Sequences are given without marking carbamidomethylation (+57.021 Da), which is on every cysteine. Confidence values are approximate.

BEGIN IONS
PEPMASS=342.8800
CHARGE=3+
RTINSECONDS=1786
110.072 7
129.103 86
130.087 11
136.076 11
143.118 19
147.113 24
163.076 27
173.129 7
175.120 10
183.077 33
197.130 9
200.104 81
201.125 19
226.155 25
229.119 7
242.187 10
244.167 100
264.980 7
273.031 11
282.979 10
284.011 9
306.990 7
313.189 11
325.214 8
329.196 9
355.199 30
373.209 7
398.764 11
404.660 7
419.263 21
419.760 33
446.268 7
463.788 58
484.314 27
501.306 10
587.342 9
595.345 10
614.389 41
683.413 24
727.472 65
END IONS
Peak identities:
  129.103 y1-H2O
  130.087 y1-NH3
  143.118 a2
  147.113 y1
  200.104 int(AQ)
  226.155 y2-H2O
  242.187 int(LK)
  244.167 y2
  313.189 int(AQI)
  355.199 y3-H2O
  373.209 y3
  419.263 y7-H2O²⁺
  419.760 y7-NH3²⁺
  463.788 y8²⁺
  484.314 int(ILKE)
  501.306 y4
  614.389 y5
  727.472 y6
Putative peptide: VAQILKEPK as its M+1 isotope
Confidence: 45%
Other candidates: VAQ[Deamidated]ILKEPK (45%)
Protein's organism: Homo sapiens

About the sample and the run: The origin of the sample is Homo sapiens. Protease: trypsin. Fragmentation technique: HCD.